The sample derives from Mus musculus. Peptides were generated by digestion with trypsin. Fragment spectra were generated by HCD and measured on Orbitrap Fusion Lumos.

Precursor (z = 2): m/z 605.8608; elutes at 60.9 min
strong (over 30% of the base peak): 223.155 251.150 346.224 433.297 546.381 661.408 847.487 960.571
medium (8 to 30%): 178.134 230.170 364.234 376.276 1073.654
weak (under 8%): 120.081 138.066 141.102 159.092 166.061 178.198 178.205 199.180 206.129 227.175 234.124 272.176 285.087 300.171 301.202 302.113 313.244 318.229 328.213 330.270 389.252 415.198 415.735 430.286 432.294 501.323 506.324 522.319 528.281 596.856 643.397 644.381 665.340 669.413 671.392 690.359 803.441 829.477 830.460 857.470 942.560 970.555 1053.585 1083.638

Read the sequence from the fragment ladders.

Since the precursor at m/z 605.8608 has charge 2+, its neutral mass is 1209.707 Da.

In the y series, reading runs from the C-terminus and begins at water plus a proton (19.018):
y1 376.276: +357.258 = K(+229.16)
y2 433.297: +57.021 = G
y3 546.381: +113.084 = L/I
y4 661.408: +115.027 = D
y5 847.487: +186.079 = W
y6 960.571: +113.084 = L/I
y7 1073.654: +113.083 = L/I
Last y ion to whole peptide (MH+): 137.06 = H

b-ion ladder, read starting at the N-terminus, from a single proton (1.007):
b2 251.150: +250.143 = a gap, perhaps H + L/I
b3 364.234: +113.084 = L/I
b5 665.340: +301.106 = a gap, perhaps D + W
Beyond the last b ion, up to the whole peptide (MH+, less water): 527.36 = a gap, not read here

The matched peptide is HLLWDLGK(+229.16), calculated mass 1209.707 Da. Telling L from I takes more than these masses.

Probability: 0.99
Assigned peaks:
  376.28 y1
  433.30 y2
  546.38 y3
  661.41 y4
  847.49 y5
  960.57 y6
  1073.65 y7
  251.15 b2
  364.23 b3
  665.34 b5
  643.40 y4-H2O
  644.38 y4-NH3
  829.48 y5-H2O
  830.46 y5-NH3
  415.74 y5-NH3²⁺
  942.56 y6-H2O
  346.22 b3-H2O
  223.16 a2
  596.86 p-H2O²⁺
  199.18 internal-LL-CO
  227.18 internal-LL
  272.18 internal-LW-CO
  300.17 internal-LW
  302.11 internal-WD
  415.20 internal-LWD
  528.28 internal-LLWD
  159.09 imm. W
  230.17 whole tag